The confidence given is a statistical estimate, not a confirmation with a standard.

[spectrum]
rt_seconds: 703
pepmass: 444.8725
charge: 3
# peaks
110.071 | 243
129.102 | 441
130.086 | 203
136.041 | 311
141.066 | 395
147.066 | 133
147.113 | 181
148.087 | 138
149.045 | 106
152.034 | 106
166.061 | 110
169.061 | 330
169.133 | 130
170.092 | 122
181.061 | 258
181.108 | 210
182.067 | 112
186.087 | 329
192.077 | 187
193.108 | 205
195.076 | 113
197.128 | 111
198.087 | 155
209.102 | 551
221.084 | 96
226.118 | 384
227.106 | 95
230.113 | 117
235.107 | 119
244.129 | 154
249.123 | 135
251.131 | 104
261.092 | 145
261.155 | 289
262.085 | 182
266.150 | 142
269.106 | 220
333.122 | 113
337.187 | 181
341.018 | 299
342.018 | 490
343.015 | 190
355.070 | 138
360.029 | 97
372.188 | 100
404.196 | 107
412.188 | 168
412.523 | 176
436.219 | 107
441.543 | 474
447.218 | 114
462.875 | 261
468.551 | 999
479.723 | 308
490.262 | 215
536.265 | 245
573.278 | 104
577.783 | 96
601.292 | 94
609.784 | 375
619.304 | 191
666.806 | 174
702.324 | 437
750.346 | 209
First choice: NM[Oxidation]LAHMETQNK
Match probability: 99%
Competing matches: none in contention
Modified residues: oxidation on M2 | Molecular formula: C53H89N17O19S2 | Intensity explained: 28% | Bond coverage: 8 of 10 | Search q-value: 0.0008 | Protein match: Periplasmic chaperone Spy (spy, Q8XDZ4) | Location: 115-125 | Organism: Escherichia coli | Measured neutral mass: 1331.596 Da | Peptide ends: one end was not made by the enzyme | Order not shown by the fragments: A4-H5, T8-Q9
Assigned peaks: 129.10 = y1-H2O | 609.78 = y10^2 | 479.72 = y8^2 | 261.16 = y2 | 536.27 = y9^2 | 110.07 = immonium H | 490.26 = y4 | 750.35 = y6 | 130.09 = y1-NH3 | 619.30 = y5 | 262.09 = b2 | 147.11 = y1 | 666.81 = parent^2 | 198.09 = b2-CH4SO | 244.13 = y2-NH3 | 372.19 = y3-NH3 | 577.78 = y10-CH4SO^2 | 601.29 = y5-H2O

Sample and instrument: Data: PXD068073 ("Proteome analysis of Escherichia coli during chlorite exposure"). Sample source (organism): Escherichia coli. Protease for the digest: trypsin. Instrument of acquisition: Orbitrap Astral.